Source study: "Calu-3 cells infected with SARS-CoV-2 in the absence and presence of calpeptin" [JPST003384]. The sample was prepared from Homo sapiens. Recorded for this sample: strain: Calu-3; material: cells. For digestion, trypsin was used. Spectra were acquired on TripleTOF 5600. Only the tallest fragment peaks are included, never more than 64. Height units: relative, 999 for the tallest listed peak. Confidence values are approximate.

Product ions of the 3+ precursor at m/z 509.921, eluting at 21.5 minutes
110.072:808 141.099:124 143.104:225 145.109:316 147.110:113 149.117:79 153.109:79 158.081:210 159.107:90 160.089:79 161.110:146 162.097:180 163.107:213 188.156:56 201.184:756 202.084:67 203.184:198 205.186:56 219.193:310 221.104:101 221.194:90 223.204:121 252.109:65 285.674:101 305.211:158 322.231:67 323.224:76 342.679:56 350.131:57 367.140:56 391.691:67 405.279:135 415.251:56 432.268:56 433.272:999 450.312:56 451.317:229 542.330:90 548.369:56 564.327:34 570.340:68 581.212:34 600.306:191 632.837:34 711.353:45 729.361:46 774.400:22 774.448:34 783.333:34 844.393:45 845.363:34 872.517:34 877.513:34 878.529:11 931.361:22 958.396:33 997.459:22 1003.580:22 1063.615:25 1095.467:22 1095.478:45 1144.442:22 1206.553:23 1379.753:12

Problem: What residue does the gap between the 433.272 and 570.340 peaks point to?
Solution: The separation is 137.068, consistent with histidine (H) at residue mass 137.059.

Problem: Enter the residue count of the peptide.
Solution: The peptide has 7 residues.

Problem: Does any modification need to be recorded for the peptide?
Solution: Yes, it carries an iTRAQ 8-plex tag on the N-terminus, methylthio (MMTS) blocking on C6 and an iTRAQ 8-plex tag on K7.

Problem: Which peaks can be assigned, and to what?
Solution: 451.317 -> y1+, 600.306 -> y2+, 729.361 -> y3+, 844.393 -> y4+, 1095.478 -> y6+, 433.272 -> b1+, 570.340 -> b2+, 285.674 -> b2++, 711.353 -> y3-H2O+, 391.691 -> b4-NH3++, 405.279 -> a1+, 542.330 -> a2+, 367.140 -> internal HND, 110.072 -> immonium H

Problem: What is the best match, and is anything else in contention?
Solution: [iTRAQ8plex]-QHNDEC[Methylthio]K[iTRAQ8plex] - confident

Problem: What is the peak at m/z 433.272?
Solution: The peak at m/z 433.272 comes from b1+, that is, the first residue (Q), charge 1+.